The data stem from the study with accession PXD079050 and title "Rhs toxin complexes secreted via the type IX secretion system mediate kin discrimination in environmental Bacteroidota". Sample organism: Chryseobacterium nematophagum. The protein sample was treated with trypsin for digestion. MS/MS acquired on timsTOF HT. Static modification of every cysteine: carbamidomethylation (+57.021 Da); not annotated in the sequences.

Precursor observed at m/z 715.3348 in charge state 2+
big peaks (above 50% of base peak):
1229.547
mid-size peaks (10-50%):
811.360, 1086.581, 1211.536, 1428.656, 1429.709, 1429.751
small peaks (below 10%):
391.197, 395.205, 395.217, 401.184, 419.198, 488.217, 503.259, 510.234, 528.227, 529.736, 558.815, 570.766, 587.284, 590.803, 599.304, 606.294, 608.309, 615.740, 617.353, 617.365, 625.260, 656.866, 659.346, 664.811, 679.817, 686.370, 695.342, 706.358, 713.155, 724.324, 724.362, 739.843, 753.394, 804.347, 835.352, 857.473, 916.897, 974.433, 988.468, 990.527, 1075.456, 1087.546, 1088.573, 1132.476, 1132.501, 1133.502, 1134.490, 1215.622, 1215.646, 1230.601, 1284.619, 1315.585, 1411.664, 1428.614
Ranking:
  TVPGTYSVDDYGR (0.99)
Modifications: none
Molecular formula: C62H92N16O23
Bonds covered: 9 of 12
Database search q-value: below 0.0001
Ions assigned: y3 (395.205), y4 (510.234), y5 (625.260), y12 2+ (664.811), y6 (724.324), y7 (811.360), y8 (974.433), y10 (1132.501), y10 M+1 (1133.502), y11-H2O (1211.536), y11 (1229.547)
Looks chimeric with: TIEPDEKIITDR (2+, m/z 715.38): y3 (391.197), y5 (617.365), y9 (1086.581), y10 (1215.622)